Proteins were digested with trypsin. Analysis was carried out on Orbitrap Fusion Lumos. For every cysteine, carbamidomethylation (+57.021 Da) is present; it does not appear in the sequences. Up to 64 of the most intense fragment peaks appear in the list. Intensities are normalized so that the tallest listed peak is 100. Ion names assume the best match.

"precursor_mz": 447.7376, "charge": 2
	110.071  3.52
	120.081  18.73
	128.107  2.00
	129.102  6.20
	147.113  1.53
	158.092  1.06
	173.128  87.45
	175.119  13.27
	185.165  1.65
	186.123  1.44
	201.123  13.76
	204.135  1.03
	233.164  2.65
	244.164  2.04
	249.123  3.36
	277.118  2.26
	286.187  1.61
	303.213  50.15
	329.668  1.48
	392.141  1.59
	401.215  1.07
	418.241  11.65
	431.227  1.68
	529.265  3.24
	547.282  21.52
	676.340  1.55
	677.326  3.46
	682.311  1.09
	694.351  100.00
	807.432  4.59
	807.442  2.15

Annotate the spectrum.
175.119 [y1 +R]; 303.213 [y2 +K]; 418.241 [y3 +D]; 547.282 [y4 +E]; 694.351 [y5 +F]; 807.432 [y6 +L]; 201.123 [b2 +SL]; 158.092 [y1-NH3]; 286.187 [y2-NH3]; 401.215 [y3-NH3]; 676.340 [y5-H2O]; 677.326 [y5-NH3]; 173.128 [a2]; 249.123 [int(FE-CO)]; 277.118 [int(FE)]; 120.081 [immonium F]

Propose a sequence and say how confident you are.
#1 SLFEDKR (99%)

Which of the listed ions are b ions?
b2.

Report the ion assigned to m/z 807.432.
At m/z 807.432: y6, corresponding to the last 6 residues (LFEDKR), charge 1+.

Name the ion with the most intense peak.
The ion at m/z 694.351 is y5, corresponding to the last 5 residues (FEDKR), charge 1+.